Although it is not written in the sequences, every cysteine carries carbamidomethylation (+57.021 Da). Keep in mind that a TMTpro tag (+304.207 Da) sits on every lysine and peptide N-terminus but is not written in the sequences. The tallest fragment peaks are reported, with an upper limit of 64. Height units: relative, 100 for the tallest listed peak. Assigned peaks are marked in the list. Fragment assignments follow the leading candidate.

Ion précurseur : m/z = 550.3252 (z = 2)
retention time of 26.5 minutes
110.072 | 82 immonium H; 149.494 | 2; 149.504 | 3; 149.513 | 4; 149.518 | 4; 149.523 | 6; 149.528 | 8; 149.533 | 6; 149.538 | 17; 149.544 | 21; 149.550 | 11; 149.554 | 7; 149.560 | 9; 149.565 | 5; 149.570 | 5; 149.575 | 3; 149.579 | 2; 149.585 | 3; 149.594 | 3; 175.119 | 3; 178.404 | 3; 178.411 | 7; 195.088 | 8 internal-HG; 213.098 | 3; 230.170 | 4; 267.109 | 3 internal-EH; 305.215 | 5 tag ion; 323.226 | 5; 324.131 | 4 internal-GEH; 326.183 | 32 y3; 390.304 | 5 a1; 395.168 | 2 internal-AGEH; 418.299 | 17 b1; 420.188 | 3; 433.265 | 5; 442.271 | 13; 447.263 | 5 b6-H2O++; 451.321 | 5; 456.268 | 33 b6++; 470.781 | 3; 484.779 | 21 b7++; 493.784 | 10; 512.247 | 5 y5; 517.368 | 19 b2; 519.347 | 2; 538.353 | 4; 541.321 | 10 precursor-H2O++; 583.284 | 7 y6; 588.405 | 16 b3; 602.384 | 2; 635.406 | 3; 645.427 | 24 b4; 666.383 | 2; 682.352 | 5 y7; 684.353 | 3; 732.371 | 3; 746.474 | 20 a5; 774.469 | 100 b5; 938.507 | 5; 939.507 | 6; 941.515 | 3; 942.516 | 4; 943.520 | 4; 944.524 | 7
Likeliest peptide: LVAGEHGL (0.99)
Modifications: only the fixed ones; Calculated mass: 1098.6358 Da; Error: +0.0 ppm; Intensity explained: 65%; Backbone bonds with an ion: 7 of 7; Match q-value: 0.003; Protein match: Nardilysin (NRDC, O43847); Residues: 752-759; Stretches of unproven order: none

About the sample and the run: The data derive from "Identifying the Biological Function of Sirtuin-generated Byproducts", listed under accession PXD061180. The biological source of the sample is Homo sapiens. Recorded for this sample: strain: HCT116; material: cell lysate; extract: soluble fraction after 48-58 °C heat gradient; multiplexed treatments: water control, O-acetyl-ADP-ribose, ADP-ribose, nicotinamide, NAD, AMP (1 mM each). Protein cleavage by trypsin. How were the spectra acquired? On Orbitrap Fusion Lumos, using HCD.